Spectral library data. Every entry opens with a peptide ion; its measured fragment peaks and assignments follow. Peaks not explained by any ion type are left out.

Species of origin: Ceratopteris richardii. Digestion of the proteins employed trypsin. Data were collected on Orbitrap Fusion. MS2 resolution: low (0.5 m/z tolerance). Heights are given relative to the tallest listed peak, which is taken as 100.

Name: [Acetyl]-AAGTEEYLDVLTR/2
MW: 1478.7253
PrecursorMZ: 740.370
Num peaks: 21
276.23 7 y2
389.21 17 y3
454.31 6 b5-H2O
488.30 10 y4
601.24 9 b6
603.32 24 y5
648.40 13 y11++
716.42 15 y6
731.43 100 precursor-H2O++
764.33 11 b7
877.36 19 b8
878.43 10 b8 13C
879.36 11 y7
880.26 7 y7 13C
1008.66 10 y8
1091.46 17 b10
1092.48 13 b10 13C
1204.55 20 b11
1205.56 15 b11 13C
1305.56 10 b12
1306.67 8 b12 13C
Estimated confidence: 99%